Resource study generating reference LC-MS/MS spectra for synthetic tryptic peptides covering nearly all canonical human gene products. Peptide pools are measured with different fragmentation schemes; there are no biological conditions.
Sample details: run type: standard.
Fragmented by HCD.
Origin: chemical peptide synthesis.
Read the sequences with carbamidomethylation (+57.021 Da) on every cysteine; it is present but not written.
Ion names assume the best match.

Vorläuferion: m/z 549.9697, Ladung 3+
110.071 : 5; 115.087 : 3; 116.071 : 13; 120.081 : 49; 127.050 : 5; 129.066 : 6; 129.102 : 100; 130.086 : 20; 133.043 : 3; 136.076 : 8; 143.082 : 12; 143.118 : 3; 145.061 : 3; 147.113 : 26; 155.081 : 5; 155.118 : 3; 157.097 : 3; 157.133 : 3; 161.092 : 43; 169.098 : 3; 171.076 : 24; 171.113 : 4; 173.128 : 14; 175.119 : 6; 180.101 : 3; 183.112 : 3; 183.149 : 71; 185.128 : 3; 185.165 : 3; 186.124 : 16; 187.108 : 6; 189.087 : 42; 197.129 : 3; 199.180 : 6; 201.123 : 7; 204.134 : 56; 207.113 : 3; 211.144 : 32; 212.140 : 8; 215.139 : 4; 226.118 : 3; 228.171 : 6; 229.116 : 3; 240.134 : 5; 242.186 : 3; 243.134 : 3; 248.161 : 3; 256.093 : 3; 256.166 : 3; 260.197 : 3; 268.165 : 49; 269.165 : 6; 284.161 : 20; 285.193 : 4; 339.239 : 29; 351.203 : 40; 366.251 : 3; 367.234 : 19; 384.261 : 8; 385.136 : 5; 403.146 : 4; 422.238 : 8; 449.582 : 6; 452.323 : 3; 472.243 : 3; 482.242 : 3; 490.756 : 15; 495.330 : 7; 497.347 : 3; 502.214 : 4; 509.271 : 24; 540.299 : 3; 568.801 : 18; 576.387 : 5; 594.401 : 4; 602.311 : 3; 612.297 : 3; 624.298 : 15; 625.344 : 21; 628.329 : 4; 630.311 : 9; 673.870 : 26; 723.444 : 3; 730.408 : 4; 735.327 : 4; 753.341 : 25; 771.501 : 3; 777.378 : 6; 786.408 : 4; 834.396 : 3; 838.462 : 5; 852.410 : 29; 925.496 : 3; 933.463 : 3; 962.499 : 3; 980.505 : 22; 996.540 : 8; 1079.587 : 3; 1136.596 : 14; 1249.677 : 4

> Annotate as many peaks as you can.
147.11 (y1), 204.13 (y2), 351.20 (y3), 422.24 (y4), 509.27 (y5), 624.30 (y6), 753.34 (y7), 852.41 (y8), 980.51 (y9), 490.76 (y9²⁺), 1136.60 (y11), 568.80 (y11²⁺), 1249.68 (y12), 625.34 (y12²⁺), 673.87 (y13²⁺), 449.58 (y13³⁺), 730.41 (y14²⁺), 189.09 (b2), 129.10 (y1-H2O), 130.09 (y1-NH3), 186.12 (y2-H2O), 187.11 (y2-NH3), 735.33 (y7-H2O), 834.40 (y8-H2O), 962.50 (y9-H2O), 482.24 (y9-NH3²⁺), 171.08 (b2-H2O), 284.16 (b3-H2O), 161.09 (a2), 143.12 (int(LG-CO)), 157.10 (int(GV)), 171.11 (int(LG)), 173.13 (int(SL-CO)), 183.11 (int(SL-H2O)), 183.15 (int(LP-CO)), 201.12 (int(SL)), 211.14 (int(LP)), 228.17 (int(VK)), 229.12 (int(VE)), 268.17 (int(PLG)), 285.19 (int(GVK)), 367.23 (int(PLGV)), 384.26 (int(GVKV)), 403.15 (int(EDSA)), 472.24 (int(KVED)), 495.33 (int(PLGVK)), 594.40 (int(PLGVKV)), 120.08 (immonium F)

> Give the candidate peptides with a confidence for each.
TSLPLGVKVEDSAFGK
Confidence: 0.99